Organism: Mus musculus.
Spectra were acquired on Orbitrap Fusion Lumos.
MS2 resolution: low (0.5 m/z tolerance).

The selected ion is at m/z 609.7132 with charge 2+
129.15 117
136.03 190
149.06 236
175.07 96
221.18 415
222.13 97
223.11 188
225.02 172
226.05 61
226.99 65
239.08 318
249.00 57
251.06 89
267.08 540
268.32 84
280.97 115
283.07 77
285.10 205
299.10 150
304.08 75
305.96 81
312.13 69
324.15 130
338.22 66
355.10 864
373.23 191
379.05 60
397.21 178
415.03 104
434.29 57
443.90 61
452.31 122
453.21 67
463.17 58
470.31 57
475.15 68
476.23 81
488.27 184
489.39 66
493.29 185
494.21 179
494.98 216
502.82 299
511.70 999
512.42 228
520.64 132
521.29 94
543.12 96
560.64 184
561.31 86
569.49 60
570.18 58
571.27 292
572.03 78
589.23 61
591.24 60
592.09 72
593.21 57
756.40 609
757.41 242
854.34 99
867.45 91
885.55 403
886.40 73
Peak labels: 175.07: y1, 304.08: y2, 267.08: b2, 324.15: b3, 452.31: b4, 373.23: y3-H3PO4, 488.27: y4-H3PO4, 854.34: y7-H3PO4, 249.00: b2-H2O, 434.29: b4-H2O, 239.08: a2, 560.64: p-H3PO4(2+), 489.39: y4-H3PO4 isotope
Possible sequences:
1) HEGKT[Phospho]DS[Phospho]ER (0.99)
Modifications: phosphorylation on T5 and phosphorylation on S7; Chemical formula: C41H69N15O24P2; Explained intensity: 19%; Bond coverage: 5 of 8; Taxon: Mus musculus